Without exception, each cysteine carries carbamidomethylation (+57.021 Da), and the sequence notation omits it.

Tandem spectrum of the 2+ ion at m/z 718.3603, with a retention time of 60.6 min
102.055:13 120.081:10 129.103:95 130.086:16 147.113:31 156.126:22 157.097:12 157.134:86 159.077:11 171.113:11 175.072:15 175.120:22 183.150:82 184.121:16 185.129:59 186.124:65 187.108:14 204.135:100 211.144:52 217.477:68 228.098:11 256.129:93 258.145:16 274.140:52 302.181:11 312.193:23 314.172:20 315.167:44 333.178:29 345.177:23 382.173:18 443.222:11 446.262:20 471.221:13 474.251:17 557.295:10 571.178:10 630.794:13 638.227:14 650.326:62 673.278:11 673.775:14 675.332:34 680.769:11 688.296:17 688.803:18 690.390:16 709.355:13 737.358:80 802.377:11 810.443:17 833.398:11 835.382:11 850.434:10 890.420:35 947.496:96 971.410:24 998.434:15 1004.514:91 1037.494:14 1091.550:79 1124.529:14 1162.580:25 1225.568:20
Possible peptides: {"SSVASGPISPTNYR": "99%"}
Molecular formula: C61H98N18O22; Bond coverage: 8 of 13; Protein: 3'-5' exoribonuclease HELZ2 (HELZ2, Q9BYK8); Position in protein: 577-590; Organism: Homo sapiens; Precursor neutral mass: 1434.706 Da; Stretches of unproven order: P7-I8, P10-Y13
Matched peaks: {"b2": 175.072, "y1": 175.120, "b3-H2O": 256.129, "SVA internal": 258.145, "b3": 274.140, "VASG internal": 315.167, "b4": 345.177, "b6-H2O": 471.221, "y8^2": 474.251, "y5": 650.326, "parent-H2O^2": 709.355, "y6": 737.358, "y8": 947.496, "y9": 1004.514, "y10": 1091.550, "y11": 1162.580}

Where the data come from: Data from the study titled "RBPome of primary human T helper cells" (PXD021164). Organism(s): Homo sapiens. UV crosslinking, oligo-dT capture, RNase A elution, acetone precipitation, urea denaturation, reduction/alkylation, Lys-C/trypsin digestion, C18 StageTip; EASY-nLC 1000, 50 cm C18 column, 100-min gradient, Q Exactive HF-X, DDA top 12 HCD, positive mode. Sample conditions: material: induced regulatory CD4+ T cells; treatment: UV crosslinking; extract: oligo-dT RNA interactome capture eluate, RNase treated. Protein digestion was performed with trypsin. The data were collected using HCD fragmentation.